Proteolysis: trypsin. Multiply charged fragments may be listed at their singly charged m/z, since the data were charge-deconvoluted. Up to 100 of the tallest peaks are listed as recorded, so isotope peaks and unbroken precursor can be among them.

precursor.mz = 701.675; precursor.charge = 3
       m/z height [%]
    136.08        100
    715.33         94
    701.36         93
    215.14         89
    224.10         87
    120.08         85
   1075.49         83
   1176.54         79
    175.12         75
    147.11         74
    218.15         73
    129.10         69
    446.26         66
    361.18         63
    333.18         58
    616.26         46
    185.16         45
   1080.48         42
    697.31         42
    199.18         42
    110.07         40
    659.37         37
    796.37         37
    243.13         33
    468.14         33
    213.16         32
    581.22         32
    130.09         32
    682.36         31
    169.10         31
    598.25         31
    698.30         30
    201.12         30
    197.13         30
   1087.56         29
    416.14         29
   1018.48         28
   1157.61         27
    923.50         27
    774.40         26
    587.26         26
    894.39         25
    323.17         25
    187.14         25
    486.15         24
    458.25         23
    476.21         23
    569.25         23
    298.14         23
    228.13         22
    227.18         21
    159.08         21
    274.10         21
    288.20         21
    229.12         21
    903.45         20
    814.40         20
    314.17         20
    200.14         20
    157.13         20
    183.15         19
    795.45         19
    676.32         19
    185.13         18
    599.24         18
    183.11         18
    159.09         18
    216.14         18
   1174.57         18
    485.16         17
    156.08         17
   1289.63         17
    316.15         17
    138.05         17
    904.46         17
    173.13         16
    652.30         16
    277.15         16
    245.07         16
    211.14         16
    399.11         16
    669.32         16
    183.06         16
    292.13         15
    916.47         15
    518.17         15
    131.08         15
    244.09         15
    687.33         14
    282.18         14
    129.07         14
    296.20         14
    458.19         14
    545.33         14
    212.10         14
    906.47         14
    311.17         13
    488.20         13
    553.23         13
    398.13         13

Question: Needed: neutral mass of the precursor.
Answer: M = (m/z − 1.00728) × 3 = 2102.003 Da.

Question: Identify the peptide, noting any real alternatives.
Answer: {"QGDDSIVVITGDEDNVLDAK": "99%"}

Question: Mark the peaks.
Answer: 129.10 = y1-18, 130.09 = y1-17, 147.11 = y1, 200.14 = y2-18, 201.12 = y2-17, 218.15 = y2, 274.10 = internal-TGD, 316.15 = y3-17, 333.18 = y3, 398.13 = b4-18, 399.11 = b4-17, 416.14 = b4, 446.26 = y4, 458.19 = internal-EDNV, 485.16 = b5-18, 486.15 = b5-17, 545.33 = y5, 598.25 = b6-18, 599.24 = b6-17, 616.26 = b6, 659.37 = y6, 687.33 = a7, 697.31 = b7-18, 698.30 = b7-17, 715.33 = b7, 774.40 = y7, 814.40 = b8, 903.45 = y8, 904.46 = y8+i, 1018.48 = y9, 1075.49 = y10, 1176.54 = y11, 1289.63 = y12

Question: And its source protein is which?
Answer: SFRICE_000483 (SFRICE_000483, A0A2H1VH60, Spodoptera frugiperda), residues 1143 to 1162 (not unique: other genes encoding it, 1).

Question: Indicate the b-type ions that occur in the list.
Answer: b4, b6, b7 and b8.

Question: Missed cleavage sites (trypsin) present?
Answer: No.

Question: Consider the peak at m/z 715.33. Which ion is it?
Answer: That's b7 at m/z 715.33, in other words the first 7 residues (QGDDSIV), charge 1+.